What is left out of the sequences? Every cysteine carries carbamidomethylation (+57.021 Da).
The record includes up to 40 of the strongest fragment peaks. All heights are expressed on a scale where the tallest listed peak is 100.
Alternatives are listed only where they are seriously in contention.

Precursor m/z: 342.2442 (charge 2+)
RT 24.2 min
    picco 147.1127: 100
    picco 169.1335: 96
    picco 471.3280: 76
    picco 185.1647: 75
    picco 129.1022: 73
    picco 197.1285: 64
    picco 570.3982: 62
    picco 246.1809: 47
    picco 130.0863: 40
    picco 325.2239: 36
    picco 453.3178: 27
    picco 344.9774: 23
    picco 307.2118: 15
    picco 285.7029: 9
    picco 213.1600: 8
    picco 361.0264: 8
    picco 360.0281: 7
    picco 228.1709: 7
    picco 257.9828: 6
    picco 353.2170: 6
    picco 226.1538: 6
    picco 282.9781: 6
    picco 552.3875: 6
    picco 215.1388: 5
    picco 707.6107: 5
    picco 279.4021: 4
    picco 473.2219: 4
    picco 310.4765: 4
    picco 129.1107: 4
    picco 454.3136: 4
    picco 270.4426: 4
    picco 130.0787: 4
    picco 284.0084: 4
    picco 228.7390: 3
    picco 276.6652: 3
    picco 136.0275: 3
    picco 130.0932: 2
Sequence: IVKPVK
Match confidence: fairly high
Molecular formula: C33H62N8O7 | Precursor error: -0.4 ppm | Cleavages seen: 4 of 5 | Neutral mass: 682.474 Da
Interpreted peaks: 147.1127: y1, 169.1335: PV-CO internal, 471.3280: y4, 185.1647: a2, 129.1022: y1-H2O, 197.1285: PV internal, 570.3982: y5, 246.1809: y2, 130.0863: y1-NH3, 325.2239: y3-H2O, 453.3178: y4-H2O, 285.7029: y5^2, 213.1600: b2, 228.1709: y2-H2O, 226.1538: KP internal

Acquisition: Organism(s): Homo sapiens. The proteins were cleaved with trypsin. Fragmentation type: HCD.